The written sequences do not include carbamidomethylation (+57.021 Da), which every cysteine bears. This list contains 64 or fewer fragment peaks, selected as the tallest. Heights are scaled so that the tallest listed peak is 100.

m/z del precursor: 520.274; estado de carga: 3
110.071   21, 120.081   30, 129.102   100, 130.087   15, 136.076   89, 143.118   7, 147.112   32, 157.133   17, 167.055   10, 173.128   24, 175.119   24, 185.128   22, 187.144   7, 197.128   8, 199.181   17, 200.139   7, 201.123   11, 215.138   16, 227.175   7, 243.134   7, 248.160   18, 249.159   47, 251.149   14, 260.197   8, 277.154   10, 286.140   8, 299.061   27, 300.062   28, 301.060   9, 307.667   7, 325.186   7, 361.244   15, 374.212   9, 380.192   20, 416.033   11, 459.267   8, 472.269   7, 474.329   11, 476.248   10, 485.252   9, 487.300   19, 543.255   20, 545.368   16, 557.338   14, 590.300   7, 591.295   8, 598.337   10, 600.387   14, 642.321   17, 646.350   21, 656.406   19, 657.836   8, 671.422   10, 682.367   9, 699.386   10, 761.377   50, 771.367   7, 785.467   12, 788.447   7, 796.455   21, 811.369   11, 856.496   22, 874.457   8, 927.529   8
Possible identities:
#1 LHEYVEDQALLTK (99%)
Mods: none; Theoretical neutral mass: 1557.8039 Da; Matched intensity: 38%; Backbone bonds with an ion: 10 of 12; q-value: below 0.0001; Taxon: Nasonia vitripennis; Residues whose order the peaks leave open: L1-H2, D7-Q8
Peak identities:
  110.071 imm(H)
  129.102 y1-H2O
  130.087 y1-NH3
  136.076 imm(Y)
  147.112 y1
  248.160 y2
  251.149 b2
  361.244 y3
  380.192 b3
  474.329 y4
  543.255 b4
  545.368 y5
  642.321 b5
  656.406 y6-NH3
  771.367 b6
  788.447 y7
Looks chimeric with: YLDGLTAER (2+, m/z 519.27): y1 175.119, b2 277.154, y4 476.248, y6 646.350, y7 761.377, y8 874.457

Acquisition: Organism: Nasonia vitripennis. Proteins were cut into peptides with trypsin. Acquisition was done on Q Exactive HF.